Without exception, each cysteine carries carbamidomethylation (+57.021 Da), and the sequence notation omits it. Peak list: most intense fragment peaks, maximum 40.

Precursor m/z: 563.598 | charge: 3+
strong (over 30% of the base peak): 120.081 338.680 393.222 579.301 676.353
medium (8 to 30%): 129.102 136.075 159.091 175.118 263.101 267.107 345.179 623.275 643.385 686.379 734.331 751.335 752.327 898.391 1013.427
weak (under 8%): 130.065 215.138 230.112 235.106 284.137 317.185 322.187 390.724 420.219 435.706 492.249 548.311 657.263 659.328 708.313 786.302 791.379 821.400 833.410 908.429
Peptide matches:
  GGIEHEQFDPWAFR, probability 99%
PTMs: none
Calculated mass: 1687.7743 Da
Bond coverage: 8 of 13
Neutral mass: 1687.772 Da
Order not fixed by the main ion series: G1-E6
Annotation: 175.118 y1, 322.187 y2, 393.222 y3, 579.301 y4, 676.353 y5, 338.680 y5++, 791.379 y6, 623.275 b6, 751.335 b7, 1013.427 b9, 659.328 y5-NH3, 235.106 internal FD-CO, 263.101 internal FD, 267.107 internal EH, 284.137 internal PW, 120.081 imm F, 159.091 imm W

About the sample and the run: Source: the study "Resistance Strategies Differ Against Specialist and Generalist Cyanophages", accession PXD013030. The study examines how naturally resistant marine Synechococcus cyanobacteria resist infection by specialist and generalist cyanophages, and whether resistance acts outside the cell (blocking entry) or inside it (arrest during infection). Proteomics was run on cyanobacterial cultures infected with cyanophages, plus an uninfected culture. The digestion used trypsin. For these measurements the instrument was Q Exactive and fragmentation was done by HCD.